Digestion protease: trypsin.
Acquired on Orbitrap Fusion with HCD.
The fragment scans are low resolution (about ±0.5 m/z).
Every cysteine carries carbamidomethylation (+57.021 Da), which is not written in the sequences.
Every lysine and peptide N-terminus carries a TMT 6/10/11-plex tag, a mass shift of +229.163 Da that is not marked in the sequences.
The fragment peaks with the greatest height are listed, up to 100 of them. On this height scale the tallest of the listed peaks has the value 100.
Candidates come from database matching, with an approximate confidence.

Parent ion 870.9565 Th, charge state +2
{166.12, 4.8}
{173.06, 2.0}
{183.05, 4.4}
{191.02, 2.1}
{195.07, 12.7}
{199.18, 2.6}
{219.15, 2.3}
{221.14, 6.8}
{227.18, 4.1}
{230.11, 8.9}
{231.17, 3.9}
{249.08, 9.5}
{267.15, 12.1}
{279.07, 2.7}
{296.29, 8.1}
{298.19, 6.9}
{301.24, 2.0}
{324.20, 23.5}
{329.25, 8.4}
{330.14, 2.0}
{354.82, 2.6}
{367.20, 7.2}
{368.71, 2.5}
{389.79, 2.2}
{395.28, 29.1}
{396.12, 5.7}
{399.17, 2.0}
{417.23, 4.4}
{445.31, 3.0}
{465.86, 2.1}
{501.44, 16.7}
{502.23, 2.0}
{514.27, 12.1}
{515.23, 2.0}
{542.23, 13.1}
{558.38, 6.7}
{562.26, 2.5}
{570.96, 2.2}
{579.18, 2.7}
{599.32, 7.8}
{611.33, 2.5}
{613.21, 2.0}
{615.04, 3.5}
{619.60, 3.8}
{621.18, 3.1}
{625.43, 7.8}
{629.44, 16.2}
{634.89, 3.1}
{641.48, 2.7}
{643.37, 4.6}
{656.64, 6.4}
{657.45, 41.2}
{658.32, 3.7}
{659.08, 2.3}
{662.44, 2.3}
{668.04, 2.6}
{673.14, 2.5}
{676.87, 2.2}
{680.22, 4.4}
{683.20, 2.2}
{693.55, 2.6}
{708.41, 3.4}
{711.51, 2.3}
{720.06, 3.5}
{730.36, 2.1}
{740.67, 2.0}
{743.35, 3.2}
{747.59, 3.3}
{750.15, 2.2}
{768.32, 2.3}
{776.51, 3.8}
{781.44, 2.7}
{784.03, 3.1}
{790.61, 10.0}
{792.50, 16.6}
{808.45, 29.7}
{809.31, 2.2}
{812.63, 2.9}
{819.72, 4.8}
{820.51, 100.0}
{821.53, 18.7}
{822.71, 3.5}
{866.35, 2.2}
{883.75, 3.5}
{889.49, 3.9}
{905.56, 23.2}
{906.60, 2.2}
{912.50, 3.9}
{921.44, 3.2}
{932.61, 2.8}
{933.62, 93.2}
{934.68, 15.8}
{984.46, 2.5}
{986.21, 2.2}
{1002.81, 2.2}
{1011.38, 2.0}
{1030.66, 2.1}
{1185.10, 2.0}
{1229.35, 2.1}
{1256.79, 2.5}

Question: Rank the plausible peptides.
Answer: VGDGVYLPPEAFTF (prob. 99%)

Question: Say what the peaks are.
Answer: 820.51 b6; 933.62 b7; 657.45 b5; 808.45 y7; 905.56 a7; 821.53 b6 iso1; 501.44 b3; 792.50 a6; 629.44 a5; 934.68 b7 iso1; 267.15 y2; 329.25 b1; 558.38 b4; 166.12 y1; 658.32 b5 iso1; 921.44 y8; 1256.79 b10; 711.51 y6; 809.31 y7 iso1; 1030.66 b8; 301.24 a1

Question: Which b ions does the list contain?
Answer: b1, b3, b4, b5, b6, b7, b8 and b10.